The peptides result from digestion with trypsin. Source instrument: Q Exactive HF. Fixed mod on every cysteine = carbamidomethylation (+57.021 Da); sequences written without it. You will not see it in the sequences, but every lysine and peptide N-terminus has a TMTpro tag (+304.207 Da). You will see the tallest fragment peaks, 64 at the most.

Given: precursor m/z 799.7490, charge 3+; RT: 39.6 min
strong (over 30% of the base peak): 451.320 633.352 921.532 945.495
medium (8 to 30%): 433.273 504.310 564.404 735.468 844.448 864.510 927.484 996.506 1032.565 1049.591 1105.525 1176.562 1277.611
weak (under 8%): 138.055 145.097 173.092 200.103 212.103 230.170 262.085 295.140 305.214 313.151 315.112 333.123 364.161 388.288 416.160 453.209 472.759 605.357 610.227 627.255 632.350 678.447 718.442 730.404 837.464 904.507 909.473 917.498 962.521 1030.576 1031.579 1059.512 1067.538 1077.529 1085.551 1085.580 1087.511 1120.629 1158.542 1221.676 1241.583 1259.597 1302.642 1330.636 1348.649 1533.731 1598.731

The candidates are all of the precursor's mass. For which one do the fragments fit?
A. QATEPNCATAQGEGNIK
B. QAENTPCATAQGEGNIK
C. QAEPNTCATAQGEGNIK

Answer: C, QAEPNTCATAQGEGNIK. b and y ions matched to peaks: 18 for A, 18 for B and 20 for C.

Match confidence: 0.99
Peak labels: 145.10 AT-28 internal | 173.09 AT internal | 200.10 AQ internal | 212.10 PN internal | 262.09 TC internal | 295.14 PNT-18 internal | 305.21 whole tag | 313.15 PNT internal | 315.11 TCA-18 internal | 333.12 TCA internal | 433.27 b(1) | 451.32 y(1) | 504.31 b(2) | 564.40 y(2) | 605.36 a(3) | 633.35 b(3) | 678.45 y(3) | 718.44 y(4)-17 | 730.40 b(4) | 735.47 y(4) | 844.45 b(5) | 864.51 y(5) | 904.51 y(6)-17 | 917.50 a(6) | 921.53 y(6) | 927.48 b(6)-18 | 945.50 b(6) | 1031.58 y(7)-18 | 1032.57 y(7)-17 | 1049.59 y(7) | 1077.53 a(7) | 1087.51 b(7)-18 | 1105.53 b(7) | 1120.63 y(8) | 1176.56 b(8) | 1221.68 y(9) | 1259.60 b(9)-18 | 1277.61 b(9) | 1330.64 b(10)-18 | 1348.65 b(10) | 1533.73 b(12)